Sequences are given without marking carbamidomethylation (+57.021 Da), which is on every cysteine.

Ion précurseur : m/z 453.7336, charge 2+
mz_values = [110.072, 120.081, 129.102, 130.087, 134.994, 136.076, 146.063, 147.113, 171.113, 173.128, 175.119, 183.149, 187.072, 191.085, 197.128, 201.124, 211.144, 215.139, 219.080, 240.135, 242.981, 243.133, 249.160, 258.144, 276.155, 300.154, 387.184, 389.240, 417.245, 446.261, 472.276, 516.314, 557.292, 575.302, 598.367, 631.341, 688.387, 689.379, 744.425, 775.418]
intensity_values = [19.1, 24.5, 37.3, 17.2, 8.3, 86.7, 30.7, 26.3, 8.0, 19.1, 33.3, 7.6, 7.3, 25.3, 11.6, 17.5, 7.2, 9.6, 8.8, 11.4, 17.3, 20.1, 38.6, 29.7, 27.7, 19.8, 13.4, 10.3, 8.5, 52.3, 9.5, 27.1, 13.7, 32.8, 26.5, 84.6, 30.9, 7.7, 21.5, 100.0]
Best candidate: MSLEGLEK [99%]
Modifications: none; Calculated mass: 905.4528 Da; Precursor error: -0.2 ppm; Explained intensity: 44%; Backbone bonds with an ion: 7 of 7; Species: Apis mellifera; Precursor neutral mass: 905.453 Da; Order not shown by the fragments: none
Marked peaks:
* 129.102 = y1-H2O
* 130.087 = y1-NH3
* 147.113 = y1
* 191.085 = a2
* 219.080 = b2
* 258.144 = y2-H2O
* 276.155 = y2
* 300.154 = int(LEG)
* 387.184 = int(SLEG)
* 389.240 = y3
* 446.261 = y4
* 557.292 = y5-H2O
* 575.302 = y5
* 688.387 = y6
* 775.418 = y7

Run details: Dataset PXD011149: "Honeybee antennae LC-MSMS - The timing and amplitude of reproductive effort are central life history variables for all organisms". The sample is from Apis mellifera. Nurse bee antennae homogenized in liquid nitrogen, urea/thiourea/CHAPS lysis, trypsin digestion, high pH reversed-phase fractionation into 7 fractions; nano-LC-MS/MS on Q Exactive HF with EASY-nLC 1200; label-free quantification in PEAKS. The enzyme used for digestion was trypsin.